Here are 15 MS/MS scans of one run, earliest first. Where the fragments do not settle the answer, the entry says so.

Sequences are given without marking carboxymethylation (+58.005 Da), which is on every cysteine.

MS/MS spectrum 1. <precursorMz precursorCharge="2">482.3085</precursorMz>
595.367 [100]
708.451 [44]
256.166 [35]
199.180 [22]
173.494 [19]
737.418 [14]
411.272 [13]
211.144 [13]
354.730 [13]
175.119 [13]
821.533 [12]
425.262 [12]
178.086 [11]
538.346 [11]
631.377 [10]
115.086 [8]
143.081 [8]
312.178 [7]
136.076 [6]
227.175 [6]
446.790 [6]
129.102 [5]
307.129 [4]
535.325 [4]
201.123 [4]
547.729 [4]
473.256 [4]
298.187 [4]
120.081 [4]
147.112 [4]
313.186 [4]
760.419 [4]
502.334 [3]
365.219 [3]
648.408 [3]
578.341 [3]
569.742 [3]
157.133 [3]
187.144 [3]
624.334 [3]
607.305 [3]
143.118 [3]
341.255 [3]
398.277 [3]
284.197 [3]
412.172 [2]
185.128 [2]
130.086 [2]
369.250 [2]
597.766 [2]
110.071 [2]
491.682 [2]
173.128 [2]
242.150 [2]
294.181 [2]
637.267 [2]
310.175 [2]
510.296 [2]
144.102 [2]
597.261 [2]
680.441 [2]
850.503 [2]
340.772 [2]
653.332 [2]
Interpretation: AALLGLLHR
Chance of being right: 99%
Molecular formula: C44H78N14O10
Peak labels: 110.071 [H immonium], 115.086 [a2], 143.081 [b2], 157.133 [int. AL-CO], 175.119 [y1], 185.128 [int. AL], 199.180 [int. LL-CO], 227.175 [int. LL], 256.166 [b3], 284.197 [int. LLG], 298.187 [y5++], 312.178 [y2], 341.255 [a4], 354.730 [y6++], 369.250 [b4], 411.272 [y7++], 425.262 [y3], 446.790 [y8++], 538.346 [y4], 578.341 [y5-NH3], 595.367 [y5], 708.451 [y6], 821.533 [y7]

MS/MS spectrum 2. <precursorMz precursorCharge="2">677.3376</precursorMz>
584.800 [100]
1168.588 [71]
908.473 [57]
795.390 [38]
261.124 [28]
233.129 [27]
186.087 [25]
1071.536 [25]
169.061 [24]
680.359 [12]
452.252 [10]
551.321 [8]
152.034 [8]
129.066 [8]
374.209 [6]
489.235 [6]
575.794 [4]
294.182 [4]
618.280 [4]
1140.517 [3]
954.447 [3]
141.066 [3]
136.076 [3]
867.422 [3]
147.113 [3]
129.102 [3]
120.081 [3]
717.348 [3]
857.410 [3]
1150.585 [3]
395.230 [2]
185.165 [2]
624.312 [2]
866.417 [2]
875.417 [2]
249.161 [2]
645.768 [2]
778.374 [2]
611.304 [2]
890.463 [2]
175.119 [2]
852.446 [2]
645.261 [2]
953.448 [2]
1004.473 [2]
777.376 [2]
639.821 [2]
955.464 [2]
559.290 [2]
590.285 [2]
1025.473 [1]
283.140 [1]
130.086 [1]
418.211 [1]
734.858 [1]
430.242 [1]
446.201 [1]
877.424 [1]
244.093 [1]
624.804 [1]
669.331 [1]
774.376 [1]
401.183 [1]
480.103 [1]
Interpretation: GQPYIDEVGTFK
Chance of being right: 99%
Molecular formula: C62H92N14O20
Peak labels: 120.081 [F immonium], 129.102 [y1-H2O], 130.086 [y1-NH3], 136.076 [Y immonium], 147.113 [y1], 169.061 [b2-NH3], 186.087 [b2], 233.129 [int. PY-CO], 261.124 [int. PY], 283.140 [b3], 294.182 [y2], 374.209 [int. PYI], 395.230 [y3], 418.211 [a4], 446.201 [b4], 452.252 [y4], 489.235 [int. PYID], 551.321 [y5], 559.290 [b5], 575.794 [y10-H2O++], 584.800 [y10++], 618.280 [int. PYIDE], 639.821 [y11-H2O++], 680.359 [y6], 717.348 [int. PYIDEV], 777.376 [y7-H2O], 795.390 [y7], 890.463 [y8-H2O], 908.473 [y8], 1071.536 [y9], 1150.585 [y10-H2O], 1168.588 [y10]

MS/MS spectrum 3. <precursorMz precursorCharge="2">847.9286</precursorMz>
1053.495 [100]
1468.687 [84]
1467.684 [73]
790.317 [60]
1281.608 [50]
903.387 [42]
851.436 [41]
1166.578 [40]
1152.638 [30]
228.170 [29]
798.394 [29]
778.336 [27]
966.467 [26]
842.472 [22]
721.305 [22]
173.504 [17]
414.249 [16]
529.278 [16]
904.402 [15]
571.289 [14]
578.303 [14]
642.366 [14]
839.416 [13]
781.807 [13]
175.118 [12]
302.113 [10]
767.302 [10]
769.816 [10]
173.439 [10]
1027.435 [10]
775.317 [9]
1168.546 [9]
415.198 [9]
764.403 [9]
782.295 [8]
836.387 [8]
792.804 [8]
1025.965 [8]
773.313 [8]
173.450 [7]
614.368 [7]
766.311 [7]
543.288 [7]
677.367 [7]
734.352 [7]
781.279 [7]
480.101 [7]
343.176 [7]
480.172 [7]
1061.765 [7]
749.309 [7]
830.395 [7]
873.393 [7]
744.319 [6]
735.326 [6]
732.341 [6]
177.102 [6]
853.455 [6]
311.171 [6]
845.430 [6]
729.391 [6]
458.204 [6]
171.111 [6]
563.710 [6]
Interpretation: VKWDISDSSVQQFR
Chance of being right: 99%
Molecular formula: C75H115N21O24
Peak labels: 175.118 [y1], 228.170 [b2], 302.113 [int. WD], 414.249 [b3], 415.198 [int. WDI], 529.278 [b4], 543.288 [int. KWDI], 578.303 [y4], 614.368 [a5], 642.366 [b5], 677.367 [y5], 729.391 [b6], 734.352 [y12++], 764.403 [y6], 798.394 [y13++], 839.416 [precursor-NH3++], 851.436 [y7], 966.467 [y8], 1053.495 [y9], 1166.578 [y10], 1281.608 [y11], 1467.684 [y12], 1468.687 [y12 M+1]

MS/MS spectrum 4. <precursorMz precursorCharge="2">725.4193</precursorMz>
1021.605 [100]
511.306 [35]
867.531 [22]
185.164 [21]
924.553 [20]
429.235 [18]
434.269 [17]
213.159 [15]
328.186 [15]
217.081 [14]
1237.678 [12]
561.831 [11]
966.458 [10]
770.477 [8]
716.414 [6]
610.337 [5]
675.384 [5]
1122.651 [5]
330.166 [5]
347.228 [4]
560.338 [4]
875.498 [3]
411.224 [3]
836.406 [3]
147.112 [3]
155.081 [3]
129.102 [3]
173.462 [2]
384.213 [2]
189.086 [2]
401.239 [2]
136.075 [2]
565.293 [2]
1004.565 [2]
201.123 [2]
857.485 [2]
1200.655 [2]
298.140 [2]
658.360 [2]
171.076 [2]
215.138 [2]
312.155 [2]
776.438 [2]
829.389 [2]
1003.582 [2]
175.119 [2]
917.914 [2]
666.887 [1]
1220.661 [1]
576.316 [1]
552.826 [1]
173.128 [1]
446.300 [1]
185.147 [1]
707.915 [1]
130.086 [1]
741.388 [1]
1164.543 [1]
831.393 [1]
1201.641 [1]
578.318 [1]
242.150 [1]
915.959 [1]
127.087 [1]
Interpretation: VLDTPGPPINVTVK
Chance of being right: 99%
Molecular formula: C66H112N16O20
Peak labels: 127.087 [int. PG-CO], 129.102 [y1-H2O], 130.086 [y1-NH3], 147.112 [y1], 155.081 [int. PG], 173.128 [int. VT-CO], 185.164 [a2], 189.086 [int. DT-CO], 201.123 [int. VT], 213.159 [b2], 217.081 [int. DT], 312.155 [int. LDT-H2O], 328.186 [b3], 330.166 [int. LDT], 347.228 [y3], 401.239 [a4], 411.224 [b4-H2O], 429.235 [b4], 434.269 [y8++], 446.300 [y4], 511.306 [y10++], 552.826 [y11-H2O++], 560.338 [y5], 561.831 [y11++], 565.293 [b6-H2O], 576.316 [int. PGPPIN], 610.337 [y12-H2O++], 716.414 [precursor-H2O++], 770.477 [y7], 867.531 [y8], 924.553 [y9], 1021.605 [y10], 1122.651 [y11], 1220.661 [y12-NH3], 1237.678 [y12]

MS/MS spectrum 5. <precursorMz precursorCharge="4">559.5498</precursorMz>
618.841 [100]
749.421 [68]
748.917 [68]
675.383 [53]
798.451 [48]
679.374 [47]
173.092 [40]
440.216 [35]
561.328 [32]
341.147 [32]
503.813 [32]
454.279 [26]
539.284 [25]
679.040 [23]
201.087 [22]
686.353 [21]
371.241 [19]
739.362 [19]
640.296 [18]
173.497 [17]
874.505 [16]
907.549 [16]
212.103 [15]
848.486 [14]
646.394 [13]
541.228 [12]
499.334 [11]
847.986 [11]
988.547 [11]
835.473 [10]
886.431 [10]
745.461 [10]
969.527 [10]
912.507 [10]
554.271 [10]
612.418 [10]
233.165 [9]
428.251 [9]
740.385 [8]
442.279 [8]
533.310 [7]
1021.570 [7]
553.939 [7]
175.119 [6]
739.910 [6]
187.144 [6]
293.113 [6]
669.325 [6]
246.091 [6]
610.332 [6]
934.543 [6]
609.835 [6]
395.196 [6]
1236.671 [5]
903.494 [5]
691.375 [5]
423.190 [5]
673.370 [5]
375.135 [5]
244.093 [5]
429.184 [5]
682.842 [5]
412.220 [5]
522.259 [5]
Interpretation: AEPNEVVFLDDVGTHLKPVR
Chance of being right: 99%
Molecular formula: C100H159N27O31
Peak labels: 173.092 [a2], 175.119 [y1], 201.087 [b2], 212.103 [int. PN], 244.093 [int. NE], 341.147 [int. EPN], 371.241 [y3], 440.216 [int. PNEV], 454.279 [y8++], 499.334 [y4], 503.813 [y9++], 539.284 [int. PNEVV], 541.228 [b5], 561.328 [y10++], 609.835 [y11-H2O++], 610.332 [y11-NH3++], 612.418 [y5], 618.841 [y11++], 640.296 [b6], 675.383 [y12++], 679.040 [y18+++], 679.374 [y18+++ M+1], 686.353 [int. PNEVVF], 739.362 [b7], 739.910 [y13-H2O++], 748.917 [y13++], 749.421 [y13++ M+1], 798.451 [y14++], 847.986 [y15++], 848.486 [y15++ M+1], 886.431 [b8], 903.494 [y16-H2O++], 907.549 [y8], 912.507 [y16++], 969.527 [y17++], 1236.671 [y11]

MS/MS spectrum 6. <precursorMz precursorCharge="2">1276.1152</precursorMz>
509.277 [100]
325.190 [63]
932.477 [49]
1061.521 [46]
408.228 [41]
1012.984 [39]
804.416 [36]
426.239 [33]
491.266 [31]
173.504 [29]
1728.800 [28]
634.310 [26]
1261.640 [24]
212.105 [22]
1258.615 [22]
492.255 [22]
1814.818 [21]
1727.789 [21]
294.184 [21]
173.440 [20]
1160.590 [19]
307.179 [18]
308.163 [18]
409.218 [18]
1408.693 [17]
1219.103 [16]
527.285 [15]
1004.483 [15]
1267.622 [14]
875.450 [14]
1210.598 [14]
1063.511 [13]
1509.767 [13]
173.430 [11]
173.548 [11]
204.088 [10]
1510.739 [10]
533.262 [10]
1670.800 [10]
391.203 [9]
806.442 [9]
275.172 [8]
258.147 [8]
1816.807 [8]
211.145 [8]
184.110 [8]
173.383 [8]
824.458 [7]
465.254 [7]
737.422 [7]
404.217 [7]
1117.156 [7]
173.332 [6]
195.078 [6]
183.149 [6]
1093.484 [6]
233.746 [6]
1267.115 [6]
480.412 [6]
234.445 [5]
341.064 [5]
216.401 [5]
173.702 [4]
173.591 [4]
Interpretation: NPLTTPLSGCTFTVEGAGLTEEQK
Chance of being right: 99%
Molecular formula: C109H175N27O41S
Peak labels: 183.149 [int. PL-CO], 184.110 [a2], 195.078 [b2-NH3], 211.145 [int. PL], 212.105 [b2], 258.147 [y2-NH3], 275.172 [y2], 307.179 [b3-H2O], 308.163 [b3-NH3], 325.190 [b3], 404.217 [y3], 408.228 [b4-H2O], 426.239 [b4], 509.277 [b5-H2O], 527.285 [b5], 533.262 [y4], 634.310 [y5], 737.422 [b7], 804.416 [y7], 806.442 [b8-H2O], 824.458 [b8], 875.450 [y8], 932.477 [y9], 1012.984 [y19++], 1061.521 [y10], 1063.511 [y20++], 1160.590 [y11], 1210.598 [y23-NH3++], 1219.103 [y23++], 1261.640 [y12], 1267.115 [precursor-H2O++], 1267.622 [precursor-NH3++], 1509.767 [y14], 1727.789 [y16], 1728.800 [y16 M+1], 1814.818 [y17]

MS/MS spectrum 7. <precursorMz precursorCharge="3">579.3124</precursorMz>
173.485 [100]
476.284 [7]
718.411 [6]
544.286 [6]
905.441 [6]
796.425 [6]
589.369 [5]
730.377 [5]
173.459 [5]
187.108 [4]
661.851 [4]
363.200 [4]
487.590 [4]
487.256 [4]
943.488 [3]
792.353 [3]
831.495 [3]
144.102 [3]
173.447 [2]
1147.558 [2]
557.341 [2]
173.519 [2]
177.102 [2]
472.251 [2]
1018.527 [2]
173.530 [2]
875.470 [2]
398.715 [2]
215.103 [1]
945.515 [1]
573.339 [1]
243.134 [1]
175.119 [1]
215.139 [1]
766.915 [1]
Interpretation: GFGSDKEAILELITSR
Chance of being right: 90%
Molecular formula: C76H126N20O26
Peak labels: 175.119 [y1], 177.102 [a2], 363.200 [y3], 476.284 [y4], 589.369 [y5], 718.411 [y6], 792.353 [b8], 831.495 [y7], 905.441 [b9], 1018.527 [b10], 1147.558 [b11]

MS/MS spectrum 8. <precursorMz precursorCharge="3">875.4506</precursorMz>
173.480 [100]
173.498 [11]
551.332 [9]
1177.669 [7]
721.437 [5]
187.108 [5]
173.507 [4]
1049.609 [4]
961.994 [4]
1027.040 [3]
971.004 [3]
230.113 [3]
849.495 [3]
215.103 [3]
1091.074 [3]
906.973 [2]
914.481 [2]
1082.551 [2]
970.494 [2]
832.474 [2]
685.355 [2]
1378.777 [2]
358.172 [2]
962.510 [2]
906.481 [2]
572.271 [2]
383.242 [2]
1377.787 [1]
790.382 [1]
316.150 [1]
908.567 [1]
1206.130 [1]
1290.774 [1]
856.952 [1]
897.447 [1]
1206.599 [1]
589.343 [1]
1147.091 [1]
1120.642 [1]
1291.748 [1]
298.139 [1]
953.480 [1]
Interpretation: DVTQQLQTTCASLGASLQGLPAHVK
Chance of being right: 99%
Molecular formula: C111H186N32O39S
Peak labels: 187.108 [a2], 215.103 [b2], 298.139 [b3-H2O], 316.150 [b3], 358.172 [int. TQQ], 383.242 [y3], 551.332 [y5], 572.271 [b5], 589.343 [y12++], 685.355 [b6], 721.437 [y7], 832.474 [y8-NH3], 849.495 [y8], 897.447 [b8-NH3], 906.481 [y18++], 961.994 [y19-NH3++], 970.494 [y19++], 971.004 [y19++ M+1], 1027.040 [y20++], 1049.609 [y10], 1082.551 [y21-NH3++], 1091.074 [y21++], 1120.642 [y11], 1177.669 [y12], 1290.774 [y13], 1377.787 [y14]

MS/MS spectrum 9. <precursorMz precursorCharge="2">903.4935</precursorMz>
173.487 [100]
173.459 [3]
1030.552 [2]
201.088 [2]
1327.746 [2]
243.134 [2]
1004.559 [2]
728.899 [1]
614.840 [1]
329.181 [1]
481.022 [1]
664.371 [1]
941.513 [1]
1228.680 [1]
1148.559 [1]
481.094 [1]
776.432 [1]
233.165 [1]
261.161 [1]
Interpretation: QSLFATKPGGGALVFLEA
Chance of being right: 60%
Peak labels: 201.088 [y2-H2O], 329.181 [b3], 614.840 [b13++], 664.371 [b14++], 728.899 [b15-H2O++], 776.432 [b7], 1030.552 [y11], 1228.680 [b13], 1327.746 [b14]

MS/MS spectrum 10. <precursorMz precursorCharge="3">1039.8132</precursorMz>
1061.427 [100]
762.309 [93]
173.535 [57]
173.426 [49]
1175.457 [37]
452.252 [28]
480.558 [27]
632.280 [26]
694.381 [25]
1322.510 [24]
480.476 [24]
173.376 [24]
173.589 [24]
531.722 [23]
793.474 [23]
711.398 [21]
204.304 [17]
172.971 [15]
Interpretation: QQLVELVAEQADLEQTFNPSDPDCVDR
Chance of being right: 60%
Peak labels: 452.252 [b4-NH3], 694.381 [b6-NH3], 711.398 [b6], 762.309 [y6], 1061.427 [y9], 1175.457 [y10], 1322.510 [y11]

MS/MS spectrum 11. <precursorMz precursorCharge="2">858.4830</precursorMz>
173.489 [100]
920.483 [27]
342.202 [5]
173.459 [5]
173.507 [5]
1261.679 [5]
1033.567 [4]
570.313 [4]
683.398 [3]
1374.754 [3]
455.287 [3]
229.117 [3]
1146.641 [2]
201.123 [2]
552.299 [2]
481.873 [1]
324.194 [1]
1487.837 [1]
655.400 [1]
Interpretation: EVILDLIPYEAVSVR
Chance of being right: 90%
Molecular formula: C79H130N18O24
Peak labels: 201.123 [a2], 229.117 [b2], 324.194 [b3-H2O], 342.202 [b3], 455.287 [b4], 552.299 [b5-H2O], 570.313 [b5], 655.400 [a6], 683.398 [b6], 920.483 [y8], 1033.567 [y9], 1146.641 [y10], 1261.679 [y11], 1374.754 [y12], 1487.837 [y13]

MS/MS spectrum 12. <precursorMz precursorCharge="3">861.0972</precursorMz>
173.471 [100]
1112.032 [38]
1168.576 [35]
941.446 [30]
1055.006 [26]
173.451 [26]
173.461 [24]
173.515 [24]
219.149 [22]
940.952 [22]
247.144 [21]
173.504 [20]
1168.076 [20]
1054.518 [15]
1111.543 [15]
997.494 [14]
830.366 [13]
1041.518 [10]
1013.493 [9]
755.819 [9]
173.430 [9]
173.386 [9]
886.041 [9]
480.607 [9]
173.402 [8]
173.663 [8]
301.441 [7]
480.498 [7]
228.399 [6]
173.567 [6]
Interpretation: VFLNNLCPRPEIDNIFSEFGAK
Chance of being right: 60%
Peak labels: 219.149 [a2], 247.144 [b2], 940.952 [y16++], 941.446 [b8-H2O], 997.494 [y17++], 1054.518 [y18++], 1111.543 [y19++], 1168.076 [y20++], 1168.576 [y20++ M+1]

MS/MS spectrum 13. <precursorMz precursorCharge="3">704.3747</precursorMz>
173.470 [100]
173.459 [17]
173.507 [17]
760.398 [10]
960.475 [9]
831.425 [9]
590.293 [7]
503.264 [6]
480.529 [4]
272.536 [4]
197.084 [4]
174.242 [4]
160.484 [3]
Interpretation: AAAEAALAAVQALEAGLSAEQR
Chance of being right: 60%
Peak labels: 503.264 [y4], 590.293 [y5], 760.398 [y7], 831.425 [y8], 960.475 [y9]

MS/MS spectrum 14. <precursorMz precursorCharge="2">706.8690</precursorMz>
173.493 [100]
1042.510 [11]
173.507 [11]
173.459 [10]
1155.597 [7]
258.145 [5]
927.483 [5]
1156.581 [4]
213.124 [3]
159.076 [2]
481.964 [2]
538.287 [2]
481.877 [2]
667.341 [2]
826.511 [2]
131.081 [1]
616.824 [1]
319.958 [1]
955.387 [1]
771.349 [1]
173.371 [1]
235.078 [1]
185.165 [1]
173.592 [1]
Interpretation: SAVLDFIEDYLK
Chance of being right: 99%
Molecular formula: C66H101N13O21
Peak labels: 131.081 [a2], 159.076 [b2], 258.145 [b3], 538.287 [y4], 927.483 [y7], 1042.510 [y8], 1155.597 [y9]

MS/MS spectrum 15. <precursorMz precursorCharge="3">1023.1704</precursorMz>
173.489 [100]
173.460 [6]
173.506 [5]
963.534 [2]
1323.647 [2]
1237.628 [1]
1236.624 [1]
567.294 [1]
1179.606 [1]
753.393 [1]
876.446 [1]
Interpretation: DVQETVGLPVVFECAVSGSEPISVSWFK
Chance of being right: 60%
Peak labels: 567.294 [y4], 753.393 [y6], 963.534 [y8], 1179.606 [y10], 1236.624 [y11], 1237.628 [y11 M+1], 1323.647 [y12]

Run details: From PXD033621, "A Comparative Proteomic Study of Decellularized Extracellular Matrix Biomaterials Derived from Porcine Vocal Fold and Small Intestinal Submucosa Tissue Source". This sample is of Sus scrofa origin. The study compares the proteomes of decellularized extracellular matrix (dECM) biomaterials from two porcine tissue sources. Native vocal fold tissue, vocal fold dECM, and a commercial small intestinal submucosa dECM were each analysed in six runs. The sample: material: vocal fold; treatment: decellularized. Digestion: trypsin. The instrument used was Orbitrap Fusion.